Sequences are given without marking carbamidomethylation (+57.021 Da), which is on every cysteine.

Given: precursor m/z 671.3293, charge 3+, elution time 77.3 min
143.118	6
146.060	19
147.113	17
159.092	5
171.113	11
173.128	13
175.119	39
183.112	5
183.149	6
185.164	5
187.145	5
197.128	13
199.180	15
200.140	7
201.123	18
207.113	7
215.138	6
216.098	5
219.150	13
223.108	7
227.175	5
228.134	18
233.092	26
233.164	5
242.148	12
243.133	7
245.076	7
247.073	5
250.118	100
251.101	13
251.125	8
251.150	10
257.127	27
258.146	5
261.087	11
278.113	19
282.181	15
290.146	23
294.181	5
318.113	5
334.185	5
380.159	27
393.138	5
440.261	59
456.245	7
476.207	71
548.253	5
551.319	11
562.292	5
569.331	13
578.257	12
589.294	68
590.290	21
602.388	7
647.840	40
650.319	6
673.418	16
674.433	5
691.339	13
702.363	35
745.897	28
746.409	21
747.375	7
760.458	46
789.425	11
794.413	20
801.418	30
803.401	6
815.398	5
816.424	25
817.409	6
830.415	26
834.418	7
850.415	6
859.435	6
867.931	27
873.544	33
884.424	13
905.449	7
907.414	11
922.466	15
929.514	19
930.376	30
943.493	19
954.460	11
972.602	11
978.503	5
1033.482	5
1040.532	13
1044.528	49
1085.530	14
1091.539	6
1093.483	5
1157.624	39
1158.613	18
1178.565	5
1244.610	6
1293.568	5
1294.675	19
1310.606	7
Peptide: NYDEPVHIDINILGEDR
Estimated confidence: very high
Elemental formula: C87H134N24O31 | Theoretical neutral mass: 2010.9647 Da | Error: +0.7 ppm | Explained intensity: 40% | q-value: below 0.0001 | Observed mass: 2010.966 Da
Matched peaks:
175.119 y1
290.146 y2
476.207 y4
589.294 y5
816.424 y7
929.514 y8
1044.528 y9
1157.624 y10
1294.675 y11
647.840 y11++
745.897 y13++
867.931 y15++
278.113 b2
393.138 b3
1310.606 b11
456.245 y8-H2O++
801.418 y14-H2O++
859.435 y15-NH3++
261.087 b2-NH3
1178.565 b10-H2O
1293.568 b11-NH3
250.118 a2
334.185 internal PVH

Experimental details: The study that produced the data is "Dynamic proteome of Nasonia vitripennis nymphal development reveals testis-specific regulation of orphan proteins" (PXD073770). The sample material stems from Nasonia vitripennis. Proteins were cut into peptides with trypsin. The spectra were recorded on Q Exactive HF.